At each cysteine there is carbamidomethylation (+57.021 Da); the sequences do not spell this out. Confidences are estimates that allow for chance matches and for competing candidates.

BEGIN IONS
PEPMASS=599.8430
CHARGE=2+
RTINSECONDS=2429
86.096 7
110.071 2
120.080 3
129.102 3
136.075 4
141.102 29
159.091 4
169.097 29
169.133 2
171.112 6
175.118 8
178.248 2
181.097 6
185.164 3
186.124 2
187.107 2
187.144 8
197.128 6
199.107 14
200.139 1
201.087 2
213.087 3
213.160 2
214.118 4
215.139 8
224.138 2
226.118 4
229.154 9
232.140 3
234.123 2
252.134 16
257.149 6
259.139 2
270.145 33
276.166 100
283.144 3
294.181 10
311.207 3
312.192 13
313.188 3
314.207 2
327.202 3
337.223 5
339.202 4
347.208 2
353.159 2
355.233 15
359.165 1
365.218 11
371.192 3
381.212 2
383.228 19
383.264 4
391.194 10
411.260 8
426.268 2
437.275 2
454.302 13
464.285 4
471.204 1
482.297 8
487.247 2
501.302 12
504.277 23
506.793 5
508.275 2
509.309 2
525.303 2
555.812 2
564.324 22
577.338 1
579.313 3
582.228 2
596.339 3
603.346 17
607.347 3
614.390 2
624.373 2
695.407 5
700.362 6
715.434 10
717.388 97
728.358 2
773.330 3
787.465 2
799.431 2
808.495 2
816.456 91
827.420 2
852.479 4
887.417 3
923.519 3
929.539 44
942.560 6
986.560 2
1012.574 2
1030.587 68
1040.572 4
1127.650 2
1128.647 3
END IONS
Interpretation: APTLVNVIDTR
Posterior probability: 0.99
Modified residues: none
Calculated monoisotopic mass: 1197.6717 Da
Mass error: -0.2 ppm
Share of listed intensity explained: 85%
Cleavages seen: 10 of 10
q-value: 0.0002
Peptide ends: one end was not made by the enzyme
Residues whose order the peaks leave open: none
Assignments: imm. L/I (86.096) | a2 (141.102) | b2 (169.097) | internal-PT-CO (171.112) | y1 (175.118) | internal-PT-H2O (181.097) | internal-LV-CO (185.164) | internal-VN-CO (186.124) | internal-TL-CO (187.144) | internal-TL-H2O (197.128) | internal-PT (199.107) | internal-LV (213.160) | internal-VN (214.118) | internal-TL (215.139) | b3-H2O (252.134) | y2-NH3 (259.139) | b3 (270.145) | y2 (276.166) | internal-PTL-H2O (294.181) | internal-PTL (312.192) | internal-VNV (313.188) | internal-TLV (314.207) | internal-LVN (327.202) | a4 (355.233) | b4-H2O (365.218) | b4 (383.228) | y3 (391.194) | internal-PTLV (411.260) | internal-LVNV (426.268) | a5 (454.302) | b5-H2O (464.285) | b5 (482.297) | y4-NH3 (487.247) | y4 (504.277) | y9-H2O^2+ (506.793) | internal-PTLVN (525.303) | y10-NH3^2+ (555.812) | y10^2+ (564.324) | b6-NH3 (579.313) | b6 (596.339) | y5 (603.346) | internal-PTLVNV (624.373) | b7 (695.407) | y6-NH3 (700.362) | y6 (717.388) | y7-NH3 (799.431) | b8 (808.495) | y7 (816.456) | b9 (923.519) | y8 (929.539) | y9-H2O (1012.574) | y9 (1030.587) | y10 (1127.650) | y10 isotope (1128.647)

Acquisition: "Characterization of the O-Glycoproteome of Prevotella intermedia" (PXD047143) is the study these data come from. Sample from Prevotella intermedia ATCC 25611 = DSM 20706. Conditions of this sample: strain: ATCC 25611. The proteins underwent trypsin digestion. The instrument was Orbitrap Fusion Lumos.